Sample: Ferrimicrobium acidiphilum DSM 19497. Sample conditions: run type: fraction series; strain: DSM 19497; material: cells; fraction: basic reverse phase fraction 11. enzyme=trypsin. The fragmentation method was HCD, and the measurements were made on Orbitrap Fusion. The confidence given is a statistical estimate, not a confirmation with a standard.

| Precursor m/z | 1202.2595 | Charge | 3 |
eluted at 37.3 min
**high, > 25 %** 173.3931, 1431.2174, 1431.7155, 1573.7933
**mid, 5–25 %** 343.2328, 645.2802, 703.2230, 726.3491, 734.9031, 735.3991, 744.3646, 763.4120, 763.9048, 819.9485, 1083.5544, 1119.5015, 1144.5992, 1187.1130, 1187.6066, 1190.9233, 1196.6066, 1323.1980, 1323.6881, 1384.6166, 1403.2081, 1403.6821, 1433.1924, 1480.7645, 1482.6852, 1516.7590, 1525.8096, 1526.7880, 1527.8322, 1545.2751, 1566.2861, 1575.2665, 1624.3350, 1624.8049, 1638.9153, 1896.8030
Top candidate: ASQATGGAVGC[Carbamidomethyl]GTISQYQ[Deamidated]Q[Deamidated]VLGPNYTHAVETLPVK
Confidence: speculative, 25%
Alternative assignments: ASQATGGAVGC[Carbamidomethyl]GTISQ[Deamidated]YQQ[Deamidated]VLGPNYTHAVETLPVK (speculative, 25%); ASQATGGAVGC[Carbamidomethyl]GTISQ[Deamidated]YQ[Deamidated]QVLGPNYTHAVETLPVK (speculative, 25%); another sequence or form (speculative, 25%)
The site of the modification is ambiguous.
Observed mass: 3603.757 Da
What each peak is, assuming the first: 1431.72 [y_26(2+)]; 1573.79 [y_30(2+)]; 1323.69 [y_24(2+) iso1]; 1403.21 [y_25(2+)]; 1187.61 [y_21(2+)]; 1525.81 [y_14]; 1545.28 [y_29(2+)]; 1323.20 [y_24(2+)]; 1196.61 [prec-NH3(3+)]; 1575.27 [b_31(2+)]; 819.95 [y_15(2+)]; 1516.76 [y_28(2+)]; 1624.34 [y_31(2+)]; 1638.92 [y_15]; 763.41 [y_14(2+)]; 726.35 [b_9-NH3]; 735.40 [y_13(2+) iso1]; 343.23 [y_3]; 734.90 [y_13(2+)]